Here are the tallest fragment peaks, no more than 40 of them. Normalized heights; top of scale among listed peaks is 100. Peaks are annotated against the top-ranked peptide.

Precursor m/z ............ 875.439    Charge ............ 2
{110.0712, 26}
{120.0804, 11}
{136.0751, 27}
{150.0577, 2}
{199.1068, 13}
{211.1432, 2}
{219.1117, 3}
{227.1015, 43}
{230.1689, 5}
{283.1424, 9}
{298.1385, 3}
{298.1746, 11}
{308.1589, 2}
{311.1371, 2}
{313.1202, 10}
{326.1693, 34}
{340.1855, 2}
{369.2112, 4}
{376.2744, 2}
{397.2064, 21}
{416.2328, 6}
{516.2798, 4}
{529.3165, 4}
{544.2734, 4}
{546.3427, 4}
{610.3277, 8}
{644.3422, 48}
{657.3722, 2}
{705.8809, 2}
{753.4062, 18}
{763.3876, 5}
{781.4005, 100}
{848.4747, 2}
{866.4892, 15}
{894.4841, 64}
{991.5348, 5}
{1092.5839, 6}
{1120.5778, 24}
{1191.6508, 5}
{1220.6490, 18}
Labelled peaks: 150.0577 y1+; 313.1202 y2+; 416.2328 b2+; 529.3165 b3+; 644.3422 b4+; 781.4005 b5+; 894.4841 b6+; 991.5348 b7+; 1120.5778 b8+; 610.3277 b9++; 763.3876 b5-H2O+; 753.4062 a5+; 866.4892 a6+; 1092.5839 a8+; 199.1068 int PE-CO; 211.1432 int LP; 219.1117 int AF; 227.1015 int PE; 283.1424 int FY-CO; 308.1589 int PEV-H2O; 311.1371 int FY; 326.1693 int PEV; 340.1855 int LPE; 397.2064 int PEVA; 544.2734 int PEVAF; 110.0712 immonium H; 120.0804 immonium F; 136.0751 immonium Y; 230.1689 cleaved tag
Call: (+229.16)-GELDHLPEVAFYM (prob. 99%)
Modifications: a TMT 6/10/11-plex tag on the N-terminus
Explained intensity: 90%
From protein: ATP synthase subunit beta (NEMVEDRAFT_v1g230667, A7SPP0)
Organism: Nematostella vectensis
Cleavage: one end was not made by the enzyme
Residues whose order the peaks leave open: G1-E2, A10-F11

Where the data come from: Source organism: Nematostella vectensis. Sample conditions: material: decellularized mesoglea (extracellular matrix). Proteins were digested with trypsin. For these measurements the instrument was Q Exactive.